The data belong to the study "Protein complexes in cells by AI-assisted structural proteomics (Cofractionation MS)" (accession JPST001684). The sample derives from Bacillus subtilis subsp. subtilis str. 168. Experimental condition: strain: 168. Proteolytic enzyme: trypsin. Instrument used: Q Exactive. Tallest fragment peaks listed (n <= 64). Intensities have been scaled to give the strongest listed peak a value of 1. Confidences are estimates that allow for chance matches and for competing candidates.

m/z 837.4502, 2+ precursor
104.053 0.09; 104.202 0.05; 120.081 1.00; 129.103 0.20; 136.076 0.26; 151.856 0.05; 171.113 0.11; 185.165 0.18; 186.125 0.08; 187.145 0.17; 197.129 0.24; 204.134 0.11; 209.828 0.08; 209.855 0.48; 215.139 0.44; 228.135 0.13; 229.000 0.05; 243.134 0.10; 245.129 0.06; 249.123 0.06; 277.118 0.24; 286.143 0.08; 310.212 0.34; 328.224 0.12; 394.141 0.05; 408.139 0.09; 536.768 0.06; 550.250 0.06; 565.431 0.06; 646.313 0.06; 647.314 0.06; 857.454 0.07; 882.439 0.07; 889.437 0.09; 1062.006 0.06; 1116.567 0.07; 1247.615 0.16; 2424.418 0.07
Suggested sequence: ITIVMNLELWEQGK
How sure: near certain, 99%
Modifications: none
Matched intensity: 38%
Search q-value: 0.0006
Source protein: HPr kinase/phosphorylase (hprK, O34483)
Species: Bacillus subtilis
Observed mass: 1672.886 Da
Stretches of unproven order: I1-T2, N6-L7, E8-L9, W10-Q12, G13-K14
Peak annotations:
104.053 0.09 [immonium M]; 104.202 0.05 [?]; 120.081 1.00 [?]; 129.103 0.20 [y1-H2O]; 136.076 0.26 [?]; 151.856 0.05 [?]; 171.113 0.11 [?]; 185.165 0.18 [?]; 186.125 0.08 [y2-H2O]; 187.145 0.17 [a2]; 197.129 0.24 [b2-H2O]; 204.134 0.11 [y2]; 209.828 0.08 [?]; 209.855 0.48 [?]; 215.139 0.44 [b2]; 228.135 0.13 [?]; 229.000 0.05 [?]; 243.134 0.10 [?]; 245.129 0.06 [?]; 249.123 0.06 [?]; 277.118 0.24 [?]; 286.143 0.08 [?]; 310.212 0.34 [b3-H2O]; 328.224 0.12 [b3]; 394.141 0.05 [?]; 408.139 0.09 [?]; 536.768 0.06 [?]; 550.250 0.06 [?]; 565.431 0.06 [?]; 646.313 0.06 [?]; 647.314 0.06 [y5]; 857.454 0.07 [?]; 882.439 0.07 [?]; 889.437 0.09 [y7]; 1062.006 0.06 [?]; 1116.567 0.07 [y9]; 1247.615 0.16 [y10]; 2424.418 0.07 [?]